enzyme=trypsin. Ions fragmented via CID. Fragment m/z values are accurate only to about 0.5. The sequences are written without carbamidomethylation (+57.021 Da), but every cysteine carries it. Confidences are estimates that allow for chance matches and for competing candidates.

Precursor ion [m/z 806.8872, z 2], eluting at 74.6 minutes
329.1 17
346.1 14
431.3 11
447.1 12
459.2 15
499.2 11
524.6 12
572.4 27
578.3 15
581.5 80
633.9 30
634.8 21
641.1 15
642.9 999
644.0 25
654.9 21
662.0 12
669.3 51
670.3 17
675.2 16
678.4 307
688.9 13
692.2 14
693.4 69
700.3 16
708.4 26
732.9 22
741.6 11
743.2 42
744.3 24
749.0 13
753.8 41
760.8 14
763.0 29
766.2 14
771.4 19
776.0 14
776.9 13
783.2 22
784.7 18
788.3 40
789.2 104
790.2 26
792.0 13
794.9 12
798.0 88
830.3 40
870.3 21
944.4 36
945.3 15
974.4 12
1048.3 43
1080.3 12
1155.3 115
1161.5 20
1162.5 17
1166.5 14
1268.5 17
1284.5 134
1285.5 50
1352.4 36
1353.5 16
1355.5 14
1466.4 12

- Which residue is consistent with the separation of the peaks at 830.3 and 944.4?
  Delta = 114.1; match: asparagine (N) (residue mass 114.0).

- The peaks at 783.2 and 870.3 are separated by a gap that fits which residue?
  The gap equals 87.1 and corresponds to serine (S), which has a residue mass of 87.0.

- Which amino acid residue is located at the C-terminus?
  Residue: lysine (K).

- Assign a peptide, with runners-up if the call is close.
  - AWAPGWNSPQAWNK (secure, 99%)

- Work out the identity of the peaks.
  633.9 y11-18^2+
642.9 y11^2+
678.4 y12^2+
743.2 y6
744.3 y6 iso1
783.2 b7
798.0 precursor-18^2+
830.3 y7
870.3 b8
944.4 y8
945.3 y8 iso1
1284.5 y11
1285.5 y11 iso1
1352.4 b12
1353.5 b12 iso1